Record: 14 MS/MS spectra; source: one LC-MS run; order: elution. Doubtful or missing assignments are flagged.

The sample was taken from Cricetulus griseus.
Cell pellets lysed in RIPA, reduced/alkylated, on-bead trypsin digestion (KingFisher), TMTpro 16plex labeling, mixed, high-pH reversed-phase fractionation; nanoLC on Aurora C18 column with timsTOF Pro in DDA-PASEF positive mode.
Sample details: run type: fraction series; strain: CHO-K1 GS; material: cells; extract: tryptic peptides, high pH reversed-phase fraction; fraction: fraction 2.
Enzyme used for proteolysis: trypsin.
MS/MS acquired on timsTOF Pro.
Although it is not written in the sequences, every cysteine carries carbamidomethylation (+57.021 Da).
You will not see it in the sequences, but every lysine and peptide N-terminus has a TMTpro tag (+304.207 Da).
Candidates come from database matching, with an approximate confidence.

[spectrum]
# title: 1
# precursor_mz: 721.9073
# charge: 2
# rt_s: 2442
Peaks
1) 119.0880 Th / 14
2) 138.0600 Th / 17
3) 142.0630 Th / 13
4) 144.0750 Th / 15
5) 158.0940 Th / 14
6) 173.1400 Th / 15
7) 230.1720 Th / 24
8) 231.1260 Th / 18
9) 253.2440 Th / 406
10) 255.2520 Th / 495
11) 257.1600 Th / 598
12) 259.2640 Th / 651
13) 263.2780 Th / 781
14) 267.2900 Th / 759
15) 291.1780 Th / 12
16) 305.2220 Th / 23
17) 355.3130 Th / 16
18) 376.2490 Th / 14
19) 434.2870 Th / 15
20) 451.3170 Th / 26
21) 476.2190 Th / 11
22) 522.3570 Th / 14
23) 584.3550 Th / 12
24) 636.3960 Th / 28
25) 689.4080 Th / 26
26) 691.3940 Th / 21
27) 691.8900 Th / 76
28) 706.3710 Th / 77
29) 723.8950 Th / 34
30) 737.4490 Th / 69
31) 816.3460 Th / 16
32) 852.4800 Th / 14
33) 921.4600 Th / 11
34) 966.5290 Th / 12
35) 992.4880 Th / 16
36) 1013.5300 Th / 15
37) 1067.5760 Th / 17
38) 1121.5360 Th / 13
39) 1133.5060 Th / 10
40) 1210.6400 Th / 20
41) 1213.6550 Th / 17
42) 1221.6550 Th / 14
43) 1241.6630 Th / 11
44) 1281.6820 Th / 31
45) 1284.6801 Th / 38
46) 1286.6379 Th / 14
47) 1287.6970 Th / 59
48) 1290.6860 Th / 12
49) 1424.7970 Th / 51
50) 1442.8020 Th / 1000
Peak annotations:
376.2490	b1
434.2870	y1-NH3
451.3170	y1
522.3570	y2
636.3960	y3
706.3710	b4
737.4490	y4
852.4800	y5
921.4600	b6
966.5290	y6
992.4880	b7
1067.5760	y7
1442.8020	precursor
Potential peptides:
* ATNDTNAK: probable, 90%
Peptide ends: one end was not made by the enzyme

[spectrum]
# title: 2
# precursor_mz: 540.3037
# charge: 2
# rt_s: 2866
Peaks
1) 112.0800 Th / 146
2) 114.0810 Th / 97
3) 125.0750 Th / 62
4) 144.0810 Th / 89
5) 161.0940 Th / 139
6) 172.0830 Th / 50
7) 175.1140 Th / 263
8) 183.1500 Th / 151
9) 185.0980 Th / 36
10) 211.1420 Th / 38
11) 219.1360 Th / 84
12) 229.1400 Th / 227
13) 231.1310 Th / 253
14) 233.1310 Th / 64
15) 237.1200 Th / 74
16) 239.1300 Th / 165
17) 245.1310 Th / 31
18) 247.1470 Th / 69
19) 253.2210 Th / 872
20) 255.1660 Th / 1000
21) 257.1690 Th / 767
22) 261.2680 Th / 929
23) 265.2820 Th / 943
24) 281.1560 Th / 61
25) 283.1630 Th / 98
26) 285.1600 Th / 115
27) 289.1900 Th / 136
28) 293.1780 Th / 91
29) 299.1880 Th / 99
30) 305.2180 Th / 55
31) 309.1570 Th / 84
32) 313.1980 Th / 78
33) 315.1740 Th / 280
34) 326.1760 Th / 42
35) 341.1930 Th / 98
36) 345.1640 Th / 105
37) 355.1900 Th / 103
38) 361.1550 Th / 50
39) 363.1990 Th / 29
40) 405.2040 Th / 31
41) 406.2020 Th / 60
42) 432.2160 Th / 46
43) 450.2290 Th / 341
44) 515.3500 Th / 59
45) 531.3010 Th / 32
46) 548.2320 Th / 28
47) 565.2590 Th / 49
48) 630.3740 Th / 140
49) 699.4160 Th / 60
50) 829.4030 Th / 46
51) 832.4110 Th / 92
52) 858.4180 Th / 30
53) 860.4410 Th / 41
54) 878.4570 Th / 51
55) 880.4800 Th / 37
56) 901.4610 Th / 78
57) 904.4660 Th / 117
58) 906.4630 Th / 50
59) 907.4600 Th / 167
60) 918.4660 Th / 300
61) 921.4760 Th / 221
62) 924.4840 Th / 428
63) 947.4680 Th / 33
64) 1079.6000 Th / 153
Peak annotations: no assignments
Potential peptides: no confident match

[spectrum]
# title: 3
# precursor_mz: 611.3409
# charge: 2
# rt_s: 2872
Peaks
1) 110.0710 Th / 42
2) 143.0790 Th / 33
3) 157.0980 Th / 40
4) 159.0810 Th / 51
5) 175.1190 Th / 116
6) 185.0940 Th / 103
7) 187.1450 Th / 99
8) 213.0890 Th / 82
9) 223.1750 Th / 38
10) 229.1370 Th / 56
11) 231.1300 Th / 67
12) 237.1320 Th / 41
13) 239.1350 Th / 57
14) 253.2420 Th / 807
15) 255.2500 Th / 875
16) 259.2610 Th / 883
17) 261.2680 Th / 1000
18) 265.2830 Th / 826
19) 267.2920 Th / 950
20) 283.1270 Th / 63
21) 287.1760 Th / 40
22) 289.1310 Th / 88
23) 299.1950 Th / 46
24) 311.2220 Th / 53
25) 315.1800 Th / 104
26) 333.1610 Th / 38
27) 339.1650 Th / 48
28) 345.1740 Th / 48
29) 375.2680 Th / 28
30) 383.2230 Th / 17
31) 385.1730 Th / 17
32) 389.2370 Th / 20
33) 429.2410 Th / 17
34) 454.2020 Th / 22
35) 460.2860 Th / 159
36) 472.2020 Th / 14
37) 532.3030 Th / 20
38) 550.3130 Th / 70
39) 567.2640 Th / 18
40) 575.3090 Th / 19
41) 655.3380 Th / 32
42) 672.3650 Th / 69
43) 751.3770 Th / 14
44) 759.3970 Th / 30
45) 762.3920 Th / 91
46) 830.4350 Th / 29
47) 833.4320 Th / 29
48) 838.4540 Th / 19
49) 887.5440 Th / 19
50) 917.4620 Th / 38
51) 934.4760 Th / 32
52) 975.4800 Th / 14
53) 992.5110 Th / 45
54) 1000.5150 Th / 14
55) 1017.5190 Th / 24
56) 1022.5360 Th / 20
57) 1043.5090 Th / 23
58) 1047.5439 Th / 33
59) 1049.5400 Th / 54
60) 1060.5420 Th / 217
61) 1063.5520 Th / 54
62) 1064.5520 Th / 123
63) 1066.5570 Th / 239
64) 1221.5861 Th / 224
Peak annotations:
175.1190	y1
460.2860	y4
532.3030	b3-H2O
550.3130	b3
575.3090	y5
655.3380	y6-NH3
672.3650	y6
759.3970	y7
762.3920	b5
830.4350	y8
833.4320	b6
934.4760	b7
Potential peptides:
* SASPDATIR: probable, 90%
Peptide ends: one end was not made by the enzyme

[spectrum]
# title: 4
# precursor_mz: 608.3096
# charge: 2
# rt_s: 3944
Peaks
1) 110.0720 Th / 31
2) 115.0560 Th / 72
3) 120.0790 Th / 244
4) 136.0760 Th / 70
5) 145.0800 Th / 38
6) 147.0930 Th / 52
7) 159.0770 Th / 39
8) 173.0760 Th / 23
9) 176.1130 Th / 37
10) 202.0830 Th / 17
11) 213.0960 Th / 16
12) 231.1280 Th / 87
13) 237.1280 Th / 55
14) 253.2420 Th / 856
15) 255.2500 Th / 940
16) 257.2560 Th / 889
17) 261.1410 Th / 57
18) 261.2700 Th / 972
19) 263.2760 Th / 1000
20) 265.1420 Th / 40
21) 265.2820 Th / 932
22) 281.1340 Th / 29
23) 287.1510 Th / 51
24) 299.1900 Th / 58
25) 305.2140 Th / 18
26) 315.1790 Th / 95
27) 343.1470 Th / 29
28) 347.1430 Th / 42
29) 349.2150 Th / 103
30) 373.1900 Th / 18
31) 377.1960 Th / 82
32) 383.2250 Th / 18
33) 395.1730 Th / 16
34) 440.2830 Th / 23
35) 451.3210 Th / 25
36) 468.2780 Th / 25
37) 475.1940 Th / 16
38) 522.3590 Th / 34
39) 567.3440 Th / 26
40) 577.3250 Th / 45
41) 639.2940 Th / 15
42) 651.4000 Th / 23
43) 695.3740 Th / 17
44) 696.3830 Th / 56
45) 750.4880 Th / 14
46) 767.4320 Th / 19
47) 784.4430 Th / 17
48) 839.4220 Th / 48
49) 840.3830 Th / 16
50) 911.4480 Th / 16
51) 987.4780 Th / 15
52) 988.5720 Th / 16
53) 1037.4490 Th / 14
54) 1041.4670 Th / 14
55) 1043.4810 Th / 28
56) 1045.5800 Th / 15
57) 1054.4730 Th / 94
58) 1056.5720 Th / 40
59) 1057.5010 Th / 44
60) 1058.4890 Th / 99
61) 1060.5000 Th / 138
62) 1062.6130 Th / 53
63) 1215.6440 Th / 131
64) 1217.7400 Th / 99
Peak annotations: no assignments
Potential peptides: unidentified

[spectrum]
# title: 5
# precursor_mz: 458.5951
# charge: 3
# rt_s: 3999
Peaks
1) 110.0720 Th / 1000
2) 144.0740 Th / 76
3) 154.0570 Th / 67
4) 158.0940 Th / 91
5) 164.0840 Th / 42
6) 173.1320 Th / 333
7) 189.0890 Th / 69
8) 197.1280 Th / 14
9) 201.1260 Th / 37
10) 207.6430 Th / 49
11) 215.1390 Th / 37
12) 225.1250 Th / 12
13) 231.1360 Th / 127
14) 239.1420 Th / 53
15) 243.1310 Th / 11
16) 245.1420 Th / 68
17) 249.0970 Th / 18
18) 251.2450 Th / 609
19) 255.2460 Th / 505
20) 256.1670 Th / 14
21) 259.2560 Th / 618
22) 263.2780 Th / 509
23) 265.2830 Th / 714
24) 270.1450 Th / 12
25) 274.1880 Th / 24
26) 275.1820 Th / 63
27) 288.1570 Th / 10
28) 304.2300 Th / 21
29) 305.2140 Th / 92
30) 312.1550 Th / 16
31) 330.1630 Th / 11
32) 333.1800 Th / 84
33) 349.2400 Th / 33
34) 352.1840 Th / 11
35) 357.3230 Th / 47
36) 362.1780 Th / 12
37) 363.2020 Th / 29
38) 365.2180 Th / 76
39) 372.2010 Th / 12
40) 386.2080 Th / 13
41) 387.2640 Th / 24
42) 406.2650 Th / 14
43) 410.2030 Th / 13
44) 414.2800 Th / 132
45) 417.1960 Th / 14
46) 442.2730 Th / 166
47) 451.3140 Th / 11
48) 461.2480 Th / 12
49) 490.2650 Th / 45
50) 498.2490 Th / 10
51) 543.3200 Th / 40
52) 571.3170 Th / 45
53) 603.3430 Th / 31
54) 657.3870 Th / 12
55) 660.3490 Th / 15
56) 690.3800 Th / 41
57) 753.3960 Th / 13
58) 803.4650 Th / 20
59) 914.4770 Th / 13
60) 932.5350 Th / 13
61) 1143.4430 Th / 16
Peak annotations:
110.0720	immonium H
158.0940	y1-NH3
270.1450	SLS-H2O internal
274.1880	y2
288.1570	SLS internal
305.2140	whole tag
386.2080	y3-NH3
414.2800	a1
417.1960	SLSE internal
442.2730	b1
490.2650	y4
543.3200	a2
571.3170	b2
603.3430	y5
690.3800	y6
803.4650	y7
Potential peptides:
* HELSLSEVR: probable, 85%
Peptide ends: one end was not made by the enzyme

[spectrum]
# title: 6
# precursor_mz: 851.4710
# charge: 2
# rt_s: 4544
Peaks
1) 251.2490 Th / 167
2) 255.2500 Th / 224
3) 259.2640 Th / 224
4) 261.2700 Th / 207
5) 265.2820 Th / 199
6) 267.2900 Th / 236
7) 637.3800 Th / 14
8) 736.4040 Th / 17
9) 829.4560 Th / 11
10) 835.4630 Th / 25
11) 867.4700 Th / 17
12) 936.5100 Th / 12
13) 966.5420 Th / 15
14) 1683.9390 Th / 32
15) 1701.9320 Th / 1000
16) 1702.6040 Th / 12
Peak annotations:
637.3800	y3
835.4630	b5
867.4700	y5
936.5100	b6
966.5420	y6
1701.9320	precursor
Potential peptides:
* CGTIVTEEGK: probable, 90%
Peptide ends: one end was not made by the enzyme

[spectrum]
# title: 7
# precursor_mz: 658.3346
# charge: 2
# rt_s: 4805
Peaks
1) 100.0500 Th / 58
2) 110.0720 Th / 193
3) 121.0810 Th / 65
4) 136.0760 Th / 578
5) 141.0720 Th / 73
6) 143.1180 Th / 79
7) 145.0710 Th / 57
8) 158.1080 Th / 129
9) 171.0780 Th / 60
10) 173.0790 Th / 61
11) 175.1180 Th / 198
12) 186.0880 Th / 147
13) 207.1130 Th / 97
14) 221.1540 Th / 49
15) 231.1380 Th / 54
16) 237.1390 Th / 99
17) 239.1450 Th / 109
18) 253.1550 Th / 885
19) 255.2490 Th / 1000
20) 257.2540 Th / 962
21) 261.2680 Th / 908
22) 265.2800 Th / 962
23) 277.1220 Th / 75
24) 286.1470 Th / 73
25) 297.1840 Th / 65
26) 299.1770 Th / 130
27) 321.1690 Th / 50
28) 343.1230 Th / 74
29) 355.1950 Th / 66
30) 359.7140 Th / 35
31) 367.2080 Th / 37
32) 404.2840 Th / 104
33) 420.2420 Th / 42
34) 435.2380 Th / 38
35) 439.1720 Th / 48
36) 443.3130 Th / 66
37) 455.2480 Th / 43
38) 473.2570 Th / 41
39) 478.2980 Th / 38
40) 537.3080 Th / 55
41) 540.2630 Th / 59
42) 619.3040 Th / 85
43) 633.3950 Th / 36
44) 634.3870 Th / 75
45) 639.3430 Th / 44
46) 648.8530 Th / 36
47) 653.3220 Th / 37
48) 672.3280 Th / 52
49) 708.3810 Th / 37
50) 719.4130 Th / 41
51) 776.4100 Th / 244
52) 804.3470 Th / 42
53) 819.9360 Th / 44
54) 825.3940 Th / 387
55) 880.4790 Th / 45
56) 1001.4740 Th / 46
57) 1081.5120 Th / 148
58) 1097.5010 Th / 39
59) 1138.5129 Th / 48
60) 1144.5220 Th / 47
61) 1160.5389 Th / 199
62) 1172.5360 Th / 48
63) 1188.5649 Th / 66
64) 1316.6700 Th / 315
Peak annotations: no assignments
Potential peptides: no reliable match

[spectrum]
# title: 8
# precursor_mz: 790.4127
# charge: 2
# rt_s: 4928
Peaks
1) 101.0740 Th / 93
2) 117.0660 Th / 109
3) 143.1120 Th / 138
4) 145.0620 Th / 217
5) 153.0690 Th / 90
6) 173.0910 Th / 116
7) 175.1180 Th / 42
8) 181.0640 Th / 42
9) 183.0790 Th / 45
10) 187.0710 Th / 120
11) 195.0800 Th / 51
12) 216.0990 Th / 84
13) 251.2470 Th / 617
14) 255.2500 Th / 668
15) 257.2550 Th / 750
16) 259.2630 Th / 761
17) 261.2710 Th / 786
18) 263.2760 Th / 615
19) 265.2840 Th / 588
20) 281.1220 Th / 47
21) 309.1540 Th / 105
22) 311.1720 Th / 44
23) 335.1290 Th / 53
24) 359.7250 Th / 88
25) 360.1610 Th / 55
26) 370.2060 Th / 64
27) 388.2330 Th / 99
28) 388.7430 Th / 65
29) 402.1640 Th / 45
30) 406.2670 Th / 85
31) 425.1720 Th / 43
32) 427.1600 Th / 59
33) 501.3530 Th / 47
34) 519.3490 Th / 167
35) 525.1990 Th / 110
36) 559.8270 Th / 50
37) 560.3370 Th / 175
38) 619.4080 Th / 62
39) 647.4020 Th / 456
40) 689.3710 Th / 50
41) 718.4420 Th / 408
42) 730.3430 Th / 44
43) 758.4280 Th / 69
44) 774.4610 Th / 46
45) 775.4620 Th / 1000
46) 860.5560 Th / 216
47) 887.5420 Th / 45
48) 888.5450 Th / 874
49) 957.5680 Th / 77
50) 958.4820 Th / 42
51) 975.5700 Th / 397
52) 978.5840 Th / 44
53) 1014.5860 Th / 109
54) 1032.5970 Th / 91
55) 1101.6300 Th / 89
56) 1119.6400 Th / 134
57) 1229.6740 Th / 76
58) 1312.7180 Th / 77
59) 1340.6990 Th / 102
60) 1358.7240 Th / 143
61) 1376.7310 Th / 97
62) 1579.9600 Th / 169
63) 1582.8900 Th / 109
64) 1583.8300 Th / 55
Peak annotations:
187.0710	y2-NH3
370.2060	LQAG internal
402.1640	GSQE internal
406.2670	b1
519.3490	b2
619.4080	a3
647.4020	b3
718.4420	b4
758.4280	b5-NH3
775.4620	b5
860.5560	a6
888.5450	b6
957.5680	b7-H2O
975.5700	b7
1014.5860	b8-H2O
1032.5970	b8
1101.6300	b9-H2O
1119.6400	b9
1229.6740	b10-H2O
1358.7240	b11-H2O
1376.7310	b11
Potential peptides:
* TLQAGLSGSQEAN: confident, 99%
Peptide ends: one end was not made by the enzyme

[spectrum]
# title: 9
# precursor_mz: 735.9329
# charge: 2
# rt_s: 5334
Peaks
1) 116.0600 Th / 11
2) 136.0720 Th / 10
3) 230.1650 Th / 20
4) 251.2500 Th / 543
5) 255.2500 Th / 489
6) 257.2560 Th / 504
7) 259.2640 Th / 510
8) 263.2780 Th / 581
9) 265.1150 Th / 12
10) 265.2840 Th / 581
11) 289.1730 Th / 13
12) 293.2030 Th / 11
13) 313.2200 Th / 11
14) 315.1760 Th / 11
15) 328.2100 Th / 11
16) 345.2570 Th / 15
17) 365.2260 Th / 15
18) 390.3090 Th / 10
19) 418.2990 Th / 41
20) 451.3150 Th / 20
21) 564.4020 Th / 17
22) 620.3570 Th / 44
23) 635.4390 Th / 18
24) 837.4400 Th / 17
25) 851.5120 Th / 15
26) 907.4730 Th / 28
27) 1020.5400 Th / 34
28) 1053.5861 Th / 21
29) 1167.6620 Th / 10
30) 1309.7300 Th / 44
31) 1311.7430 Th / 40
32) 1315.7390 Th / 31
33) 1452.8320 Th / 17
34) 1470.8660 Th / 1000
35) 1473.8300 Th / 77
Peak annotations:
390.3090	a1
418.2990	b1
451.3150	y1
564.4020	y2
620.3570	b3
635.4390	y3
851.5120	y5
907.4730	b6
1020.5400	b7
1053.5861	y7
1470.8660	precursor
Potential peptides:
* LSDDTALK: likely, 75%

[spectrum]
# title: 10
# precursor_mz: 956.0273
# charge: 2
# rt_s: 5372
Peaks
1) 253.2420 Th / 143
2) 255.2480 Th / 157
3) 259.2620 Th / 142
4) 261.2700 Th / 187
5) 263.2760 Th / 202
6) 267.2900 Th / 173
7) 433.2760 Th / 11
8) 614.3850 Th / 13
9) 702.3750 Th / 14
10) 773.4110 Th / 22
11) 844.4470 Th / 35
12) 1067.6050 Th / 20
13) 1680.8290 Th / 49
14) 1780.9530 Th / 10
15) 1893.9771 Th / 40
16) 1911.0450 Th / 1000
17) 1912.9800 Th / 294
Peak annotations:
433.2760	b1
614.3850	y2
702.3750	b4
773.4110	b5
844.4470	b6
1067.6050	y7
1911.0450	precursor
Potential peptides:
* QGPDAAPGALDYK: probable, 90%
Peptide ends: one end was not made by the enzyme

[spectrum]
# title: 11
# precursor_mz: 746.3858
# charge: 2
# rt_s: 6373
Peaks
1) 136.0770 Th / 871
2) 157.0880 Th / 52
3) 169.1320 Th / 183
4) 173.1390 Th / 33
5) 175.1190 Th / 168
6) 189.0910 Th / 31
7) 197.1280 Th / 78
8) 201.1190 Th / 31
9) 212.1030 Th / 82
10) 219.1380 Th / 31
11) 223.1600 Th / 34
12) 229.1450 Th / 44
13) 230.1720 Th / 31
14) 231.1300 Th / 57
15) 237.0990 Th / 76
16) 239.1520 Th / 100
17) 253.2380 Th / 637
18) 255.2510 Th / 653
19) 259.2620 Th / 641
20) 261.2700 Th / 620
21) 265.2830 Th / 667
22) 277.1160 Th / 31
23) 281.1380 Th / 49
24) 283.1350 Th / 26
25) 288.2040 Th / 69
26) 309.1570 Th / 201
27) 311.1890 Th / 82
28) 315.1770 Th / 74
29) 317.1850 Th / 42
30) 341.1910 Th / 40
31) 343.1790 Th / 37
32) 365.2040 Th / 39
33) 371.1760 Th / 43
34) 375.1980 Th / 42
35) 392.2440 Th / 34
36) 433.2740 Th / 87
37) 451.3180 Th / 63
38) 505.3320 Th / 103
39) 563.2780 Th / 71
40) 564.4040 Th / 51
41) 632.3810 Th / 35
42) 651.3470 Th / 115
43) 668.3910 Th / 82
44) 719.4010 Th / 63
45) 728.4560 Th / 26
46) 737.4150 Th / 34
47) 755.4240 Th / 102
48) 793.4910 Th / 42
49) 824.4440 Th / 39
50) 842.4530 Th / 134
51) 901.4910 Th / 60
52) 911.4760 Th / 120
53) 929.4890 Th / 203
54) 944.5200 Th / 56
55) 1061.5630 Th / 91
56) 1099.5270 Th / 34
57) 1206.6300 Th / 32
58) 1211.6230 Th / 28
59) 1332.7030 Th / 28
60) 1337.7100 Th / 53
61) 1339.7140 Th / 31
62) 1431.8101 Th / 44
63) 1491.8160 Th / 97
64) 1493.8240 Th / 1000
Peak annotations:
136.0770	immonium Y
212.1030	PGG internal
392.2440	b1
505.3320	b2
563.2780	y6
668.3910	b3
737.4150	b4-H2O
755.4240	b4
824.4440	b5-H2O
842.4530	b5
901.4910	a6
911.4760	b6-H2O
929.4890	b6
1211.6230	b10
Potential peptides:
* SLYSSSPGGAYV: probable, 90%
Peptide ends: one end was not made by the enzyme

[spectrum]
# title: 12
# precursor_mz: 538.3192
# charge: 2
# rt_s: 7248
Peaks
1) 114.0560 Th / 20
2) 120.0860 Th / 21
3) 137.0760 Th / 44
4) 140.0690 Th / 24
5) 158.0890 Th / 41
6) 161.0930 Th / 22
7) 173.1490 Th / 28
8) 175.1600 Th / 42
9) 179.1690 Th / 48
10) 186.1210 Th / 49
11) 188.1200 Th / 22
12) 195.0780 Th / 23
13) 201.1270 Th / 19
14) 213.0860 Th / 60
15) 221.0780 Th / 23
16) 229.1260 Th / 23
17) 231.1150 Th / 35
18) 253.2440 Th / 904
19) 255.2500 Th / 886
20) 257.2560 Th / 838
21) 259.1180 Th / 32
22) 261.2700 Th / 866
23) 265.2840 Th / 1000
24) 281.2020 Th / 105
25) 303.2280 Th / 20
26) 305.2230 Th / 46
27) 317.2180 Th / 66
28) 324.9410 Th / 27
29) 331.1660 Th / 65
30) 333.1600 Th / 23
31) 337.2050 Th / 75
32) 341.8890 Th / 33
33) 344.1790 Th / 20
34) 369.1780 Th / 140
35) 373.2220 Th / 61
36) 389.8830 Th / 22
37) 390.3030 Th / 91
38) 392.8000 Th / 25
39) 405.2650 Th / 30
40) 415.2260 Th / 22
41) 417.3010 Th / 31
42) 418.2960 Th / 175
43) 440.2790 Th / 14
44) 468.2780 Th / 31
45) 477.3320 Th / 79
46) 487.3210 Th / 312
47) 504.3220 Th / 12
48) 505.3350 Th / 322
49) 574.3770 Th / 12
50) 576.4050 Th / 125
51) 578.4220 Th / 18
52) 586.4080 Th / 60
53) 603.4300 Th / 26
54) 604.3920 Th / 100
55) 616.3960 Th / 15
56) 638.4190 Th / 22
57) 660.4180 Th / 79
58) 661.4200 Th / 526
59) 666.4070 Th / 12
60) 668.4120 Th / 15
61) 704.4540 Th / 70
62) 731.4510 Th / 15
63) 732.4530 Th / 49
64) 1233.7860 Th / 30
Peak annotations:
344.1790	y3
390.3030	a1
415.2260	y4
418.2960	b1
477.3320	a2
487.3210	b2-H2O
505.3350	b2
576.4050	a3
604.3920	b3
661.4200	b4
704.4540	a5
732.4530	b5
Potential peptides:
* ISVGAPDL: probable, 95%
Peptide ends: one end was not made by the enzyme

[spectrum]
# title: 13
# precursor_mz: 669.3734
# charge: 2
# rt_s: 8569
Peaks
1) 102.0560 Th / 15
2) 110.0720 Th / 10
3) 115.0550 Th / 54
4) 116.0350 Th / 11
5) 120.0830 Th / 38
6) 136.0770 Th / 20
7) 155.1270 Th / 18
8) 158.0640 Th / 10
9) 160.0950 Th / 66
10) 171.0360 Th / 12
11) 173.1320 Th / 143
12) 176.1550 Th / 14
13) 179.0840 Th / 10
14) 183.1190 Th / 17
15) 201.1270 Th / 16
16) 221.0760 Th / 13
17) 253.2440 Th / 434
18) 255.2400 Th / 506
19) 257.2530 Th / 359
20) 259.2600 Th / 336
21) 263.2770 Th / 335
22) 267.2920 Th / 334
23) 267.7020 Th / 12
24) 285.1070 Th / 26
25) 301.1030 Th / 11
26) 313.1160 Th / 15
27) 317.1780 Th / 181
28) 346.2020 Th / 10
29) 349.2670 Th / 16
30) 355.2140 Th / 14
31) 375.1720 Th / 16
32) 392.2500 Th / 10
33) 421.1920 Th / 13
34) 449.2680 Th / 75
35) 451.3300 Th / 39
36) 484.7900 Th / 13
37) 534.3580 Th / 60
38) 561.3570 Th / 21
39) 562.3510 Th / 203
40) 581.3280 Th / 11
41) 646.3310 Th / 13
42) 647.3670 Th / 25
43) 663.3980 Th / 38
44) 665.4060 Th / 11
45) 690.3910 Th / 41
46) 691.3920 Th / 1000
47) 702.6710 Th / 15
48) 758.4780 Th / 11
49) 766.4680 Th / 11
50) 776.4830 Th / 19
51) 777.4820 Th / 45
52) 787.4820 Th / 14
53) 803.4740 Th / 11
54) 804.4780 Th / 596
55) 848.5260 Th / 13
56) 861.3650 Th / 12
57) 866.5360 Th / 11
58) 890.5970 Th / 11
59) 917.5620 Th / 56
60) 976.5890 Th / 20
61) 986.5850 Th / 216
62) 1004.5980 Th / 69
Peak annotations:
102.0560	immonium E
116.0350	y1-H2O
221.0760	y2
392.2500	b1
421.1920	y4
449.2680	b2
534.3580	a3
562.3510	b3
647.3670	y6
663.3980	a4
691.3920	b4
776.4830	a5
804.4780	b5
917.5620	b6
986.5850	b7-H2O
1004.5980	b7
Potential peptides:
* SGIEILSLSD: confident, 99%
Peptide ends: one end was not made by the enzyme

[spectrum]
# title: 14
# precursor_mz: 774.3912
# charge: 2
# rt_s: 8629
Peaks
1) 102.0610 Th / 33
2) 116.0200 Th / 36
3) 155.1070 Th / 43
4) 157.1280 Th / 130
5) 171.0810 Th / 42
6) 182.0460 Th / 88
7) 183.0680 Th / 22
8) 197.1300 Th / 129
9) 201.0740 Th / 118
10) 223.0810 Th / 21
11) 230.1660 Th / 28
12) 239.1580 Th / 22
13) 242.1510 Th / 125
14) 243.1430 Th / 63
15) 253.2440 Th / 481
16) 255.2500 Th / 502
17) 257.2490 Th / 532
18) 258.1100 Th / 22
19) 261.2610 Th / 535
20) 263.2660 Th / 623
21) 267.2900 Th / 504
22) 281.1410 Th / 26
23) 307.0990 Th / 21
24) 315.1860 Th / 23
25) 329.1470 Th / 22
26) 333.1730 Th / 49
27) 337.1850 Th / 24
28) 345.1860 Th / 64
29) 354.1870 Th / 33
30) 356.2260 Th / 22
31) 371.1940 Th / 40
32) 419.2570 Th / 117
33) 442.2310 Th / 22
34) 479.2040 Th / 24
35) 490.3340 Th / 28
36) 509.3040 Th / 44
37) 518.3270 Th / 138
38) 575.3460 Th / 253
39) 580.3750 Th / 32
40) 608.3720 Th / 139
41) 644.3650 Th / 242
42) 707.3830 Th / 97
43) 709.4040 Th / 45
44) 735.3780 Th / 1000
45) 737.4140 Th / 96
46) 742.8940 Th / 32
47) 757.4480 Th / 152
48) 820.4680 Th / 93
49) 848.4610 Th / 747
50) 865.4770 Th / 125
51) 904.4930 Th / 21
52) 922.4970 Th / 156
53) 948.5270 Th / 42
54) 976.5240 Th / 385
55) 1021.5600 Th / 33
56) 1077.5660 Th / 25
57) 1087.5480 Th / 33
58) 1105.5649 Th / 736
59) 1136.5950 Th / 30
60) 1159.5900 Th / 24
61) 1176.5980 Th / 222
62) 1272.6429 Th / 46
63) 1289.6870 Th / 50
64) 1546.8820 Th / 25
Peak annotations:
509.3040	b2
580.3750	a3
608.3720	b3
737.4140	b4
865.4770	b5
904.4930	b6-H2O
922.4970	b6
1021.5600	b7
1136.5950	b8
Potential peptides:
* FGVEQGVDM(ox)VF: likely, 75%